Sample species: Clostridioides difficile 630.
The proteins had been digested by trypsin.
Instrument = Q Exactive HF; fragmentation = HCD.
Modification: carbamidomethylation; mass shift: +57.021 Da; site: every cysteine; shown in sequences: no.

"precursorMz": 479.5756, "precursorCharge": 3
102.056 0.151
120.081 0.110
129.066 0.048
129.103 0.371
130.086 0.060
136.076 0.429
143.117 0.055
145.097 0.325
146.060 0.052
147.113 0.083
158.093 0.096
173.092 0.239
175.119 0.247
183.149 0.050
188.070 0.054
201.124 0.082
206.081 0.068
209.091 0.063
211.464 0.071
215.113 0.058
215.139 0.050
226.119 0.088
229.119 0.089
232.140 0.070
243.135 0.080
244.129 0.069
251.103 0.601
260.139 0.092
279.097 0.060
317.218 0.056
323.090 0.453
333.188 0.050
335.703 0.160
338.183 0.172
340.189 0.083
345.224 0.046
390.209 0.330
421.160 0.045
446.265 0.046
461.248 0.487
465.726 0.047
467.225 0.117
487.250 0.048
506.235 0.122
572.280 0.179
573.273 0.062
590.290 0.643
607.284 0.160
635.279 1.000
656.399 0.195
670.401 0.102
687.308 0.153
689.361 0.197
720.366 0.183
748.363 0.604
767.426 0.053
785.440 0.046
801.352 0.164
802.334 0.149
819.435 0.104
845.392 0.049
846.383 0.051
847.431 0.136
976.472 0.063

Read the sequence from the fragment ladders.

In neutral form, the 3+ precursor at m/z 479.5756 has a mass of 1435.705 Da.

Reading the y ions from the C-terminus, with water plus a proton (19.018) as the start:
y1 175.119: +156.101 = R
y2 232.140: +57.021 = G
y3 333.188: +101.048 = T
y4 390.209: +57.021 = G
y5 461.248: +71.039 = A
y6 590.290: +129.042 = E
y7 689.361: +99.071 = V
End of the y ladder to MH+: 747.35 = residues left unassigned

b ions read from the N-terminal end; the starting point is a proton (1.007):
b ion 506.235: +505.228 = residues left unassigned
b ion 635.279: +129.044 = E
b ion 748.363: +113.084 = L/I
b ion 847.431: +99.068 = V
b ion 976.472: +129.041 = E

So far the sequence reads <gap 505.228>ELVEAGTGR, with masses in place of the unread parts. L is written for L/I.

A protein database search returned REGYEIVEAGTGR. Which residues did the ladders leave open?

Gap 505.228 -> REGY (505.228)
Whole peptide: calculated 1435.706 Da, measured 1435.705.

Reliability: almost certain, 99%
Annotation: 102.056 (imm E); 129.066 (int(AG)); 136.076 (imm Y); 158.093 (y1-NH3); 175.119 (y1); 201.124 (int(VE-CO)); 215.113 (y2-NH3); 215.139 (int(EI-CO)); 229.119 (int(VE)); 232.140 (y2); 243.135 (int(EI)); 333.188 (y3); 390.209 (y4); 461.248 (y5); 506.235 (b4); 572.280 (y6-H2O); 590.290 (y6); 607.284 (a5); 635.279 (b5); 689.361 (y7); 720.366 (a6); 748.363 (b6); 819.435 (a7); 847.431 (b7); 976.472 (b8)